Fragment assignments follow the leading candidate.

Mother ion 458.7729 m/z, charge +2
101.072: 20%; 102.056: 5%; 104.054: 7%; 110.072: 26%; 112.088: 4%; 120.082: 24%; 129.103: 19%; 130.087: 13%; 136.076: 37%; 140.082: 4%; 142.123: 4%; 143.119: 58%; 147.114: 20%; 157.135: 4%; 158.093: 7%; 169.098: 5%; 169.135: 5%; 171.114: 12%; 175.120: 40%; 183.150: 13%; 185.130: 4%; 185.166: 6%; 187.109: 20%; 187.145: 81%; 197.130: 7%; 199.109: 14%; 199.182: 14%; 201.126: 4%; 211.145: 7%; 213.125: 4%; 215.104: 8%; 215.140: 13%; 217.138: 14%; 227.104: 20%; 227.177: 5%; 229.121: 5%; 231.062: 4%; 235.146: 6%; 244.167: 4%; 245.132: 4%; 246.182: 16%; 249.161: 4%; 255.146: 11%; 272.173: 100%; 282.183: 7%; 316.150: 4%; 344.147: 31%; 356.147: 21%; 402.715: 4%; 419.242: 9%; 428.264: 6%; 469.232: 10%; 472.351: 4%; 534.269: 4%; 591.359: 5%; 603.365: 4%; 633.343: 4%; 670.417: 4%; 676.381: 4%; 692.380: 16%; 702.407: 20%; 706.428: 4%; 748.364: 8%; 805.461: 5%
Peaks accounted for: 147.114 [y1 +K], 246.182 [y2 +V], 472.351 [y4 +LI], 702.407 [y6 +DD], 215.140 [b2 +TL], 129.103 [y1-H2O], 130.087 [y1-NH3], 197.130 [b2-H2O], 187.145 [a2]
Candidates, best first: {"TLDDLIVK": "99%"}
Precursor error: +3.9 ppm
Intensity explained: 22%
Cleavages seen: 4 of 7
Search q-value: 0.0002
Measured neutral mass: 915.531 Da

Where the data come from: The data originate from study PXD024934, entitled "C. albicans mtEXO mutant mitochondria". Species of origin: Candida albicans. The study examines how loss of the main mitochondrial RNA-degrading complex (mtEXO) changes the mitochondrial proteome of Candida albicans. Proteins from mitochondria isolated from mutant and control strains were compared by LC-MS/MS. Conditions of this sample: material: isolated mitochondria; extract: FASP trypsin digest. The protein sample was treated with trypsin for digestion. Acquired on LTQ Orbitrap Elite with HCD.